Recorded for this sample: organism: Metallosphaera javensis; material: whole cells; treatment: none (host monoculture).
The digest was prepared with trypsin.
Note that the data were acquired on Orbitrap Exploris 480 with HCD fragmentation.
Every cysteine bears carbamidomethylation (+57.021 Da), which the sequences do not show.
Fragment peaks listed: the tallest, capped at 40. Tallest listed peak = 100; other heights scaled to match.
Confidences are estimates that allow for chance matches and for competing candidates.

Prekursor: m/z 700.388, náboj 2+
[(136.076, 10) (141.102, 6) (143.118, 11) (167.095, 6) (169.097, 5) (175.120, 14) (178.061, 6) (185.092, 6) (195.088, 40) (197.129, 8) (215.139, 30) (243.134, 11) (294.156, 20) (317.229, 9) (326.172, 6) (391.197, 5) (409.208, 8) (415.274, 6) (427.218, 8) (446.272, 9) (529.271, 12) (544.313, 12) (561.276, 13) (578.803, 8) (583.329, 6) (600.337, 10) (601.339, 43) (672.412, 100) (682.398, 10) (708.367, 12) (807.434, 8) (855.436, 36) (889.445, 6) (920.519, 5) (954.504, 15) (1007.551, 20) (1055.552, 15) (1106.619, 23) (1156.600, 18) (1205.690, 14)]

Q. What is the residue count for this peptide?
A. The peptide has 13 residues.

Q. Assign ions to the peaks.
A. 195.088 b_2 | 1106.619 y_10 | 294.156 b_3 | 1007.551 y_9 | 175.120 y_1 | 1205.690 y_11 | 136.076 immonium Y | 807.434 y_7 | 167.095 a_2 | 920.519 y_8

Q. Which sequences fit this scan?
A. GHVVSIAVLEGYR (prob. 0.98)

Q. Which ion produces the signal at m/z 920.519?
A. m/z 920.519: y_8, the last 8 residues (IAVLEGYR), charge 1+.

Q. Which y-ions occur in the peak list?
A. y1, y7, y8, y9, y10 and y11.

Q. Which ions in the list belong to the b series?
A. b2 and b3.

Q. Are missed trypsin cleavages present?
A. None.